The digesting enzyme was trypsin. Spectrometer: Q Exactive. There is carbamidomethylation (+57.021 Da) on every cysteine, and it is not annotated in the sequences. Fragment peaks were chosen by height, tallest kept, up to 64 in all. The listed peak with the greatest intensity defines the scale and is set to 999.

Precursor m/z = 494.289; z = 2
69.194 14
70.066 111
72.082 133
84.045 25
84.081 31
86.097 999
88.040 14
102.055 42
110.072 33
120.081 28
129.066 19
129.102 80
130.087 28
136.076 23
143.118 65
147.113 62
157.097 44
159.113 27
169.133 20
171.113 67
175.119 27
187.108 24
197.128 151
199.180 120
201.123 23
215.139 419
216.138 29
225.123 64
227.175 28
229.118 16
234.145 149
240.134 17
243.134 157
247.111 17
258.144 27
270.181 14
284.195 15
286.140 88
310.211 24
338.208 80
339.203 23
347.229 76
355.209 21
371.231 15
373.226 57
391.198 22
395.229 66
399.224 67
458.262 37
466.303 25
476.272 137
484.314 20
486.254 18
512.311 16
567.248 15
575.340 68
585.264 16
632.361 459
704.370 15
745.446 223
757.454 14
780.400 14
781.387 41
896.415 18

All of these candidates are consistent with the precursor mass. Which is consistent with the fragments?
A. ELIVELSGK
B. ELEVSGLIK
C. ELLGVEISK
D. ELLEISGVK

C

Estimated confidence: very high, 99%
Peak annotations: 86.10 = imm. L/I | 632.36 = y6 | 215.14 = a2 | 745.45 = y7 | 243.13 = b2 | 234.15 = y2 | 476.27 = y4 | 72.08 = imm. V | 286.14 = int. GVE | 129.10 = y1-H2O | 338.21 = b3-H2O | 347.23 = y3 | 575.34 = y5 | 399.22 = int. LGVE | 171.11 = int. LG | 395.23 = b4-H2O | 143.12 = int. LG-CO | 225.12 = b2-H2O | 147.11 = y1 | 373.23 = y7^2 | 157.10 = int. GV | 102.06 = a1 | 458.26 = y4-H2O | 84.08 = imm. K-NH3 | 130.09 = y1-NH3 | 84.05 = imm. E-H2O | 201.12 = int. IS | 512.31 = b5 | 229.12 = int. VE | 270.18 = int. LGV
Further peaks fit a co-eluting peptide: IIGLSVDPVDNHAK (3+, m/z 493.27): 227.18 = b2 | 284.20 = b3 | 355.21 = y3 | 484.31 = b5 | 780.40 = y7